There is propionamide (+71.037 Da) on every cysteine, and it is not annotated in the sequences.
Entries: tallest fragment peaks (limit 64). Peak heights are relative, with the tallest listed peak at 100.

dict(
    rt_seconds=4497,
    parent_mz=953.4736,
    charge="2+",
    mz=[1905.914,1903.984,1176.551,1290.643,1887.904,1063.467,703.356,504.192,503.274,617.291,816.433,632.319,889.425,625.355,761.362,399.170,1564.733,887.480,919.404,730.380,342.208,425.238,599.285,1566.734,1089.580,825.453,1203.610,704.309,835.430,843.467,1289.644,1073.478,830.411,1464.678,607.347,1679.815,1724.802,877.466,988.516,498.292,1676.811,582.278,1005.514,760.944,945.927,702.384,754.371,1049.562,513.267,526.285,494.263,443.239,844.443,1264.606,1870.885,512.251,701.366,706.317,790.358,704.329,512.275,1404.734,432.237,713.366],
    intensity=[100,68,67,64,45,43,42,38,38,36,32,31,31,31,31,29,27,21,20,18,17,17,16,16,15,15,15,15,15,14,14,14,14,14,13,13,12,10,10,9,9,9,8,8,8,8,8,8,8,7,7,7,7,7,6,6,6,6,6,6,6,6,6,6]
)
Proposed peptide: EVLTCILCQEEQEVK
ID confidence: high
Formula: C80H136N20O29S2
Cleavages seen: 8 of 14
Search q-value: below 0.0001
Protein match: E3 ubiquitin-protein ligase UBR1 (UBR1, Q8IWV7)
Neutral mass: 1904.933 Da
Stretches of unproven order: E1-L3, T4-C5, Q12-K15
Matched peaks: 1905.914 precursor; 1176.551 y9; 1063.467 y8; 503.274 y4; 617.291 b5; 632.319 y5; 889.425 y7; 761.362 y6; 1564.733 y12; 730.380 b6; 342.208 b3; 425.238 b4-18; 599.285 b5-18; 825.453 b7-18; 843.467 b7; 1289.644 y10; 830.411 y13-18(2+); 702.384 a6

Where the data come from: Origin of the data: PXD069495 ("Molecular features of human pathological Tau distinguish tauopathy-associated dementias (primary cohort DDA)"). Derived from Homo sapiens. Sample conditions: material: cerebral cortex; clinical group: Alzheimer disease; extract: sarkosyl-insoluble fraction. Digested with trypsin. Instrument = timsTOF Pro.